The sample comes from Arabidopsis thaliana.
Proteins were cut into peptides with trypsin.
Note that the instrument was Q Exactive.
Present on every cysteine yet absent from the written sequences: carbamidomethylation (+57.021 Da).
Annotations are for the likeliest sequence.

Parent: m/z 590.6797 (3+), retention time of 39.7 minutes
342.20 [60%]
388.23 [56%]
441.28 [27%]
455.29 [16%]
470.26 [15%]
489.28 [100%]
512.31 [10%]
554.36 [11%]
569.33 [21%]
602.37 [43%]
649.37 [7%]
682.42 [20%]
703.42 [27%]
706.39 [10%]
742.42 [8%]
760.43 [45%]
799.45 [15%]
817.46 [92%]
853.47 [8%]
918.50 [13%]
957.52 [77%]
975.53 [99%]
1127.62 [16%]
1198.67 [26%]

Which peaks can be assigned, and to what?
388.23 is y4 | 489.28 is y5 +T | 602.37 is y6 +I | 703.42 is y7 +T | 760.43 is y8 +G | 817.46 is y9 +G | 918.50 is y10 +T | 975.53 is y11 +G | 455.29 is b4 | 554.36 is b5 +V | 682.42 is b7 +AG | 742.42 is y8-H2O | 799.45 is y9-H2O | 957.52 is y11-H2O | 1127.62 is y13-H2O | 1198.67 is y14-H2O | 649.37 is y15-H2O^2 | 706.39 is y16-NH3^2

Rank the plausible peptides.
IDILVAGIGTGGTITGVGR
Est. probability: 99%

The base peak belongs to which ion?
The peak at m/z 489.28 is y5: the last 5 residues (TGVGR), charge 1+.

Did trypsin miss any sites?
The peptide contains none.

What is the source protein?
Cysteine synthase, chloroplastic/chromoplastic (OASB, P47999), residues 243 to 261.

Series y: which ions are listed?
y4, y5, y6, y7, y8, y9, y10 and y11.